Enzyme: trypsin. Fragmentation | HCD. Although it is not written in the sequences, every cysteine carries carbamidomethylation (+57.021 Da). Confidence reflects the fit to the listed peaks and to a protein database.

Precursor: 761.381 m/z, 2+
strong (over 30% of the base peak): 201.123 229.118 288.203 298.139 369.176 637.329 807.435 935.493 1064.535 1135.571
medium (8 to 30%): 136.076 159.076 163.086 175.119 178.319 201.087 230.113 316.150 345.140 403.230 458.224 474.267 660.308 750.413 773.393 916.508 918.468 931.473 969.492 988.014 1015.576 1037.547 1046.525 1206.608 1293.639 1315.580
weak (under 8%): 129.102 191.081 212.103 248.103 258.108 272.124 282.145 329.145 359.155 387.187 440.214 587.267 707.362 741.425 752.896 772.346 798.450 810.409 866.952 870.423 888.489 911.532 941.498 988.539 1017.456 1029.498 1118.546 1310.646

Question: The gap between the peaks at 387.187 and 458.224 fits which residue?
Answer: Between the peaks lies a gap of 71.037, matching alanine (A), for which the residue mass is 71.037.

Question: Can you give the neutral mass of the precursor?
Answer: By the relation M = (m/z − 1.00728) × 2, M is 1520.747 Da.

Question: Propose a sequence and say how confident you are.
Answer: DLSAAEQGIYADLR [high]

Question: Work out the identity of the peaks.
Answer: {"136.076": "imm(Y)", "159.076": "int SA", "175.119": "y1", "201.087": "int AE", "201.123": "a2", "212.103": "int SAA-H2O", "229.118": "b2", "230.113": "int SAA", "258.108": "int EQ", "272.124": "int AAE", "288.203": "y2", "298.139": "b3-H2O", "316.150": "b3", "329.145": "int AEQ", "359.155": "int SAAE", "369.176": "b4-H2O", "387.187": "b4", "403.230": "y3", "440.214": "b5-H2O", "458.224": "b5", "474.267": "y4", "587.267": "b6", "637.329": "y5", "750.413": "y6", "772.346": "b8", "807.435": "y7", "918.468": "y8-NH3", "935.493": "y8", "1046.525": "y9-H2O", "1064.535": "y9", "1118.546": "y10-NH3", "1135.571": "y10", "1206.608": "y11", "1293.639": "y12"}

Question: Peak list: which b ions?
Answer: b2, b3, b4, b5, b6 and b8.